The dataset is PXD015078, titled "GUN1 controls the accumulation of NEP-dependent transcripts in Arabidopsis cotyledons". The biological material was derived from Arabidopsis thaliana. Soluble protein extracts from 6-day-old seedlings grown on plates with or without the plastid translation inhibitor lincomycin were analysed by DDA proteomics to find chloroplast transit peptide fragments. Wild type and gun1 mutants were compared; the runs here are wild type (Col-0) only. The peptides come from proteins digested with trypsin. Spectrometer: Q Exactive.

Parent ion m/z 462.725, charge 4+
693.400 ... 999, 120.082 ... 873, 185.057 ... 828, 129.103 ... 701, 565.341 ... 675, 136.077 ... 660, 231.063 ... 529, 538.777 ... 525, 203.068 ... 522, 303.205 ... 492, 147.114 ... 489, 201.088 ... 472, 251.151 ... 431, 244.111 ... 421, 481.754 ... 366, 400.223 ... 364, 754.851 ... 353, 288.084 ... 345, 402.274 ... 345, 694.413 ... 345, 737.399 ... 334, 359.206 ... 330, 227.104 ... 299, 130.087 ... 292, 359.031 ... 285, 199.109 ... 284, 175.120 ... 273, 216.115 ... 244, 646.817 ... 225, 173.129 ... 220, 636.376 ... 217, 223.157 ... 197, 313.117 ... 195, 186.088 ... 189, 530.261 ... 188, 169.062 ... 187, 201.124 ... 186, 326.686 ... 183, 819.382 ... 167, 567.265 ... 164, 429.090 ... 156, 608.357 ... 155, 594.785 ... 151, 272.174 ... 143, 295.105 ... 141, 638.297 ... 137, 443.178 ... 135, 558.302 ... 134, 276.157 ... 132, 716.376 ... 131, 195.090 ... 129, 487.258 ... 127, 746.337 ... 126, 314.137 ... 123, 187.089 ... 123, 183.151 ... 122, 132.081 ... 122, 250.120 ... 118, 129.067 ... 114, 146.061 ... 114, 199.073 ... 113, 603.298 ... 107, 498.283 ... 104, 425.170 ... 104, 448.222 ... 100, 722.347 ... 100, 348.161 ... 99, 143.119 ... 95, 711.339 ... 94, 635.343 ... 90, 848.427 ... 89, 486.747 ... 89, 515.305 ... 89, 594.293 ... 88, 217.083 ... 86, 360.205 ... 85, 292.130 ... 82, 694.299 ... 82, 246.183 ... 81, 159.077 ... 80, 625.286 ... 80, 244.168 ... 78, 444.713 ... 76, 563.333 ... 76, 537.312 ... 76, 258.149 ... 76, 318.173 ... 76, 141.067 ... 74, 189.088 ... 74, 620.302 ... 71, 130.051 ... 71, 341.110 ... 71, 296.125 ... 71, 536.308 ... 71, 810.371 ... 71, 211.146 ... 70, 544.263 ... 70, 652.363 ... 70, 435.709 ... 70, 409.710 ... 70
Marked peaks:
y1 +R: 175.12
y2 +P: 272.17
y4 +SR: 515.31
y5 +H: 652.36
y5++: 326.69
y6++ +F: 400.22
y7++ +Y: 481.75
y8++ +N: 538.78
y9++ +E: 603.30
y10++ +S: 646.82
y11++ +E: 711.34
y12++ +S: 754.85
y13++ +E: 819.38
b2 +IP: 211.15
y4-NH3: 498.28
y5-NH3: 635.34
y5-NH3++: 318.17
y8-NH3++: 530.26
y9-H2O++: 594.29
y9-NH3++: 594.79
y10-NH3++: 638.30
y12-NH3++: 746.34
y13-H2O++: 810.37
b6-H2O: 625.29
a2: 183.15
internal PES-H2O: 296.13
internal PES: 314.14
internal PESE: 443.18
imm(F): 120.08
imm(Y): 136.08
Candidate peptides:
1. IPESESENYFHSRPR: 99%
Formula: C80H118N24O27; Calculated monoisotopic mass: 1846.8598 Da; Intensity explained: 29%; Backbone bonds with an ion: 12 of 14; Measured neutral mass: 1846.871 Da; Order not shown by the fragments: I1-P2, S12-R13